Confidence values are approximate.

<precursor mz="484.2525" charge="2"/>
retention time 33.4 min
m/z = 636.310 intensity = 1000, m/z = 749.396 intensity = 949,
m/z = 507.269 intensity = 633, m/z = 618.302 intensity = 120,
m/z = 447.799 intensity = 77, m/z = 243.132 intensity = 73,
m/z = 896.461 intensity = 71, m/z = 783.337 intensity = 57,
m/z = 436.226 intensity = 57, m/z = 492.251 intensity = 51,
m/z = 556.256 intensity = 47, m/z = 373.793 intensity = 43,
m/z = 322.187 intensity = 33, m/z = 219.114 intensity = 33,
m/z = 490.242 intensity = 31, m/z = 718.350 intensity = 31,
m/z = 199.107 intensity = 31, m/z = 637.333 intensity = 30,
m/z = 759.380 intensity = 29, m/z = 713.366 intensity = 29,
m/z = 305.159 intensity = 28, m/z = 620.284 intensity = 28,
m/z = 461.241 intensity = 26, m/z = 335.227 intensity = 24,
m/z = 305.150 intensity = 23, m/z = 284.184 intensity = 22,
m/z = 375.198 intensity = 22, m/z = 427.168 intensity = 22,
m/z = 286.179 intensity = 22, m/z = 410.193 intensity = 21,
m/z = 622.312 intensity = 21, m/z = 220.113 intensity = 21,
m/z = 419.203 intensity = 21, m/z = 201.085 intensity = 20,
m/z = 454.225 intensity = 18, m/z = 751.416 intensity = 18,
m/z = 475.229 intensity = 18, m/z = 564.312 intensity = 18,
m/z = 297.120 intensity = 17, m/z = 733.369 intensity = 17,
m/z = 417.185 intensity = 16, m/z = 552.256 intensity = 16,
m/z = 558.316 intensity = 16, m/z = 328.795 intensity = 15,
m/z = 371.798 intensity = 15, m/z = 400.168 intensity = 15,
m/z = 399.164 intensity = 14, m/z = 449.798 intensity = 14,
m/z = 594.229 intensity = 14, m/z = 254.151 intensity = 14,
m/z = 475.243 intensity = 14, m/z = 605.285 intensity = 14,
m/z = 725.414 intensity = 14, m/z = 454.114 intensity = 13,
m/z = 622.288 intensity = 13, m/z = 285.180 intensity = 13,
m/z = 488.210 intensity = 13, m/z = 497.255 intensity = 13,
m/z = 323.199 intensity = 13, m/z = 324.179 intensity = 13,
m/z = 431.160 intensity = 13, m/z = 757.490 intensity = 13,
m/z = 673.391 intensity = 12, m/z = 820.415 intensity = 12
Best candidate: AFIEANFR 99%
Calculated monoisotopic mass: 966.4923 Da
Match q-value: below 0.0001
Source protein: peptidoglycan lytic exotransglycosylase (CCNA_03856, A0A0H3CDC9)
Ion assignments:
| m/z | ion |
|---|---|
| 322.187 | y2 |
| 436.226 | y3 |
| 507.269 | y4 |
| 636.310 | y5 |
| 749.396 | y6 |
| 375.198 | y6²⁺ |
| 896.461 | y7 |
| 219.114 | b2 |
| 461.241 | b4 |
| 305.159 | y2-NH3 |
| 419.203 | y3-NH3 |
| 490.242 | y4-NH3 |
| 618.302 | y5-H2O |
| 475.243 | precursor-H2O²⁺ |
| 201.085 | int EA |
| 243.132 | int IE |

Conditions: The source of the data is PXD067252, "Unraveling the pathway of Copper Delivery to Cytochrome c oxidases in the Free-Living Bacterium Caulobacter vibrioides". organism=Caulobacter vibrioides NA1000. Recorded for this sample: strain: NA1000; material: whole cells. Protein digestion was performed with trypsin. Measurements were performed with timsTOF Pro as the instrument.